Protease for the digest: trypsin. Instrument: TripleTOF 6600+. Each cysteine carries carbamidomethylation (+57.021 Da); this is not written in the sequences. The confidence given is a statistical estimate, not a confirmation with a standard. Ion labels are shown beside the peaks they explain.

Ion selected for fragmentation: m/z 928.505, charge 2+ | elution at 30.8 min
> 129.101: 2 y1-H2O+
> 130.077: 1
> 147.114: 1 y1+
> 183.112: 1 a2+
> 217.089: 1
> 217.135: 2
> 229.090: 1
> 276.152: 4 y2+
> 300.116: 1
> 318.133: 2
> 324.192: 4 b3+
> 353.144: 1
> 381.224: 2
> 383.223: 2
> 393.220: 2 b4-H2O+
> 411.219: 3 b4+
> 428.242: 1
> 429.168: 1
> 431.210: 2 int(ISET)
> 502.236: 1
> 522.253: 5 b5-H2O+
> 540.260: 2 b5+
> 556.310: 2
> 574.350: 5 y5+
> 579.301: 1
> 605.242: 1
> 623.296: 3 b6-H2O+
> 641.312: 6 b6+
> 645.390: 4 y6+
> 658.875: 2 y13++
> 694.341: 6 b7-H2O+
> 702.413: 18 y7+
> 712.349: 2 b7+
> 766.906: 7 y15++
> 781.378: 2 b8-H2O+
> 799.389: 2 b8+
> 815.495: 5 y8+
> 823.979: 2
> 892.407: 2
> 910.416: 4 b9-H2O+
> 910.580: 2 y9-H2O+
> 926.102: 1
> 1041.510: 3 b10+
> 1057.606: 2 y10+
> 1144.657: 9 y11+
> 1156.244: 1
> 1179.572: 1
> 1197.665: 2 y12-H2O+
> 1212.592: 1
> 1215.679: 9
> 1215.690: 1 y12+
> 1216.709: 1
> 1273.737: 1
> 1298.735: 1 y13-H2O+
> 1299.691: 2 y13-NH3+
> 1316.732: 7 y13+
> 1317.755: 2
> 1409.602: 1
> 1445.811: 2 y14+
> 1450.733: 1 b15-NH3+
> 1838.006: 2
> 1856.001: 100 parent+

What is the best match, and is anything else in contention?
1. [Gln->pyro-Glu]-QVISETASELIGAGKLEK - 0.99